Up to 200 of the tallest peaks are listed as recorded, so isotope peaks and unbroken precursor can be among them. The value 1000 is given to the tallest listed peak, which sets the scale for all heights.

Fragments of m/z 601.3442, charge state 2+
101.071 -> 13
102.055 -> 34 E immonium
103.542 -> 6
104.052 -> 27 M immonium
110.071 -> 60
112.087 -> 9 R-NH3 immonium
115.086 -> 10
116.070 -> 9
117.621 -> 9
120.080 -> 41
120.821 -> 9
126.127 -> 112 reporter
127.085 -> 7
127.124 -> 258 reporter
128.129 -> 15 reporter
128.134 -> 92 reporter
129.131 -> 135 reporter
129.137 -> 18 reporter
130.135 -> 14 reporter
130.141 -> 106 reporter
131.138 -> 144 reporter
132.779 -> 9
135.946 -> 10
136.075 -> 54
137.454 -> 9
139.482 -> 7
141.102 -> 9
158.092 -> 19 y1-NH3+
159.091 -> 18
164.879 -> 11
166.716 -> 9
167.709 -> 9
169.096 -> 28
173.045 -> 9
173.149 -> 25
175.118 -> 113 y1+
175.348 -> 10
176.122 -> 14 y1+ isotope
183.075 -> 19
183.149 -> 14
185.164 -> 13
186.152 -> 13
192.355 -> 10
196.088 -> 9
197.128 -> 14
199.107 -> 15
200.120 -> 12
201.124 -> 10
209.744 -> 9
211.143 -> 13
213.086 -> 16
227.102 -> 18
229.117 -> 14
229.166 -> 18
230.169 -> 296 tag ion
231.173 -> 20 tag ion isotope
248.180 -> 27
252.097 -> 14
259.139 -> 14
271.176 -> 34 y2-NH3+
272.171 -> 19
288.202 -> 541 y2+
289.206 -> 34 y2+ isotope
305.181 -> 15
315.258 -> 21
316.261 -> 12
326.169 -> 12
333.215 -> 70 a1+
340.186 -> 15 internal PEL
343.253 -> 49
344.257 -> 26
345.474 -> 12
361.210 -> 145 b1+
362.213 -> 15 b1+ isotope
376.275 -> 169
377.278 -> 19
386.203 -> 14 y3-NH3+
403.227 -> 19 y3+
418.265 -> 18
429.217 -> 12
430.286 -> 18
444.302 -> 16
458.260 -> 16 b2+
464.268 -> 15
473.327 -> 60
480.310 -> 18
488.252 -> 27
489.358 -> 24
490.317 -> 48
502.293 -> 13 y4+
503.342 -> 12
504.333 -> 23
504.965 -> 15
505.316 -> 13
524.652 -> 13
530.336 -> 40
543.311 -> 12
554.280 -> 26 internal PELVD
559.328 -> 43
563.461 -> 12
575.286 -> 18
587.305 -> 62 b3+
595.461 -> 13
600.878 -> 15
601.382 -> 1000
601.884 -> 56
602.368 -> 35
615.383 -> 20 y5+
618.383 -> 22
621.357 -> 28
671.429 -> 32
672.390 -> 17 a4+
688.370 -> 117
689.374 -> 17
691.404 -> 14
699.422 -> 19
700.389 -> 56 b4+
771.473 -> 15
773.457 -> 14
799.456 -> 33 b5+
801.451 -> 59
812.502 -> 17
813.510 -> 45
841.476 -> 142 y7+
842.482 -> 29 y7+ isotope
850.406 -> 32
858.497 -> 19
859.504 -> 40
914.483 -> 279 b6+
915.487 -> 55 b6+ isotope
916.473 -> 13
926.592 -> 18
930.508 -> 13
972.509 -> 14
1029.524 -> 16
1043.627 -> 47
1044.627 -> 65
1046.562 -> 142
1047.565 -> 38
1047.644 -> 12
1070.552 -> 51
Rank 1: [+229.1629]-MPELVDLR (very strong)
Chemical formula: C50[13C]4H93N12[15N]O15S; Precursor mass error: -0.1 ppm; Matched intensity: 47%; Backbone bonds with an ion: 7 of 7; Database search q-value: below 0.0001; Protein's organism: Felis catus

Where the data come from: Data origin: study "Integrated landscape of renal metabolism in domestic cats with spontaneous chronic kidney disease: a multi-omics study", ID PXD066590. Sample origin: Felis catus. Conditions of this sample: material: kidney cortex. Proteins were digested with trypsin. Recorded on Orbitrap Fusion Lumos.